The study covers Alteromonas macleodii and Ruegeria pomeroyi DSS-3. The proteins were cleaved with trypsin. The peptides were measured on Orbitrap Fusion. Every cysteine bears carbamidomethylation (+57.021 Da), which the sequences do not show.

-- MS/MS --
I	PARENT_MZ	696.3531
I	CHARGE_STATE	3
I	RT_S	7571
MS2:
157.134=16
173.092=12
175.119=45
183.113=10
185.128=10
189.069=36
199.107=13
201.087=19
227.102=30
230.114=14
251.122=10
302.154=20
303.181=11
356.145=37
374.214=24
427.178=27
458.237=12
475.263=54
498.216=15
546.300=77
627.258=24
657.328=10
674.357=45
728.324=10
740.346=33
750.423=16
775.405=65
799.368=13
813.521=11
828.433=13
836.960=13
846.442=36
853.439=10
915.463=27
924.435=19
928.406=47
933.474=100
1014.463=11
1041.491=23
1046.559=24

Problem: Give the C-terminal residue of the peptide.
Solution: It is arginine (R).

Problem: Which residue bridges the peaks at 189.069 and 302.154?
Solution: The residue matching the gap of 113.085 is leucine or isoleucine (L/I), residue mass 113.084.

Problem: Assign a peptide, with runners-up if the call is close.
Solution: MGLPEEAAELISATQATAQR 99%

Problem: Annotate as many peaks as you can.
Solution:
mz,ion
933.474,y9
546.300,y5
775.405,y7
475.263,y4
928.406,b9
674.357,y6
175.119,y1
356.145,internal-PEE
846.442,y8
189.069,b2
227.102,internal-PE
915.463,y9-18
627.258,internal-PEEAAE
1046.559,y10
374.214,y3
1041.491,b10
302.154,b3
201.087,internal-EA
498.216,internal-PEEAA
230.114,internal-TQ
799.368,b8
199.107,internal-PE-28
828.433,y8-18
173.092,internal-AT
458.237,y4-17
303.181,y2
657.328,y6-17
728.324,b7

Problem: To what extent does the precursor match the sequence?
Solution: We calculate m/z 696.3528, so the error is +0.5 ppm.

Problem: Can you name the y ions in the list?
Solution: y1, y2, y3, y4, y5, y6, y7, y8, y9 and y10.